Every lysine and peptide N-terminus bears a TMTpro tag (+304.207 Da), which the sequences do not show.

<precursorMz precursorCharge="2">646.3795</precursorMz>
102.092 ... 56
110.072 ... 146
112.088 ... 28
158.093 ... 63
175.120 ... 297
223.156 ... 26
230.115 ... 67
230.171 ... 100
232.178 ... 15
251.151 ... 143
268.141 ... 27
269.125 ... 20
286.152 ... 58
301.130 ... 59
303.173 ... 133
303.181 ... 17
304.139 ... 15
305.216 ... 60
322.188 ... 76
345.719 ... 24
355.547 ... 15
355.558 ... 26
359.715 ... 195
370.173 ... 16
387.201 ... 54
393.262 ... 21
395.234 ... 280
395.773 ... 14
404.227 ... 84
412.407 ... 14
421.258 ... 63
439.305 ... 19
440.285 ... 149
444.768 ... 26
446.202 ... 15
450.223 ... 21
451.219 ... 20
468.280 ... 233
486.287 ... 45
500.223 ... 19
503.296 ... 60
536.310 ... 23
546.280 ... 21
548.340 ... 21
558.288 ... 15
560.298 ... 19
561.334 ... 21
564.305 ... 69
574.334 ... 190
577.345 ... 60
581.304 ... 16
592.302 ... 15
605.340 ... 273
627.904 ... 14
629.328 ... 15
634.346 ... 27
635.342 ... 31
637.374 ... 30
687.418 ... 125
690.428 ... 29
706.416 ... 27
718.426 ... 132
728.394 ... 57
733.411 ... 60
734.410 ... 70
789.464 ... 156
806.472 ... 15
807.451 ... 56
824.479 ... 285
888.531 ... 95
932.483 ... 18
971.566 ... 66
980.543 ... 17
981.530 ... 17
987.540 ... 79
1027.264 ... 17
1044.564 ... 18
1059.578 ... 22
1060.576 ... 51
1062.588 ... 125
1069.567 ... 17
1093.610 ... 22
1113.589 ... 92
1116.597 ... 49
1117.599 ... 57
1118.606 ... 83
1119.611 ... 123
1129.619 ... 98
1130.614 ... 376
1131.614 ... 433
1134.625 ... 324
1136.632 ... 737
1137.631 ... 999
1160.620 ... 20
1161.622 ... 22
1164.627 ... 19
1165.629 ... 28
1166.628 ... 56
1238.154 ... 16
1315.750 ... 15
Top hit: YHLAVTQR, 99%
Mods: only the fixed ones | Elemental formula: C52[13C]7H95N15[15N]2O15 | Intensity explained: 37% | Bond coverage: 7 of 7 | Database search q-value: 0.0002 | Protein: Amine oxidase [copper-containing] 3 (Aoc3, O70423) | Location: 630-637 | Taxon: Mus musculus | Observed mass: 1290.744 Da | Order not shown by the fragments: none
Ion assignments:
175.120: y1
303.181: y2
404.227: y3
503.296: y4
574.334: y5
687.418: y6
824.479: y7
468.280: b1
605.340: b2
718.426: b3
789.464: b4
395.234: b4(2+)
888.531: b5
444.768: b5(2+)
158.093: y1-NH3
286.152: y2-NH3
387.201: y3-NH3
806.472: y7-H2O
807.451: y7-NH3
971.566: b6-H2O
486.287: b6-H2O(2+)
440.285: a1
577.345: a2
690.428: a3
637.374: prec-H2O(2+)
322.188: HLA internal
421.258: HLAV internal
110.072: imm(H)
112.088: imm(R-NH3)
305.216: whole tag

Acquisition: The sample derives from Mus musculus. Tissue fractions run on short SDS gels, in-gel trypsin digestion, 18-plex TMT labeling, pooling, basic pH reverse phase fractionation; nano C18 90 min gradient, Q Exactive HF data-dependent HCD MS/MS. Sample conditions: run type: fraction series; material: white adipose tissue; fraction: basic pH reverse phase fraction 34. Proteolysis: trypsin. How were the spectra acquired? On Q Exactive HF, using HCD.